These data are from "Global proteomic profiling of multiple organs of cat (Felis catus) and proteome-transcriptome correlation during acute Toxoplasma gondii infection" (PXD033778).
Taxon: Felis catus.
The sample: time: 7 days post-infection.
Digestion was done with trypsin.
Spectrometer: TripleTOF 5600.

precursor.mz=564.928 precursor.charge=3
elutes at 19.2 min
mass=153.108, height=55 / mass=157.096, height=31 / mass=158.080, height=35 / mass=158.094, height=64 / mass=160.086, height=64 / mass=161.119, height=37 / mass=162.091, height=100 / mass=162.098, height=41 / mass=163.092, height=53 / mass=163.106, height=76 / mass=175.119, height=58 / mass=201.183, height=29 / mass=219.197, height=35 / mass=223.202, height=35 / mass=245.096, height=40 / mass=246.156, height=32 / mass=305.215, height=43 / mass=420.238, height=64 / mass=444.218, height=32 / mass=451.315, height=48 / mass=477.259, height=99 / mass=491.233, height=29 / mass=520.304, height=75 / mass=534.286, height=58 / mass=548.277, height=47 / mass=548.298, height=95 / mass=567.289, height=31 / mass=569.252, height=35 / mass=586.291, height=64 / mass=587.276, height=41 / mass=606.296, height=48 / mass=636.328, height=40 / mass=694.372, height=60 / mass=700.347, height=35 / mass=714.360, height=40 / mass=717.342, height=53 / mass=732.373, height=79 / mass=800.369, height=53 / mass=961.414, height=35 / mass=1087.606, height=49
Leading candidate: [+304.2054]-DGAPSPM[+15.9949]MPNEAR
P(correct): 60%
Lower-ranked matches: [+304.2054]-DGAPSPMM[+15.9949]PNEAR (confidence 35%)
Organism: Felis catus
Fragment ions (best match):
158.094 → y(1)-17
175.119 → y(1)
246.156 → y(2)
420.238 → b(1)
477.259 → b(2)
520.304 → a(3)
548.298 → b(3)
586.291 → y(5)
714.360 → b(5)-18
717.342 → y(6)
732.373 → b(5)
800.369 → y(7)-64
961.414 → y(8)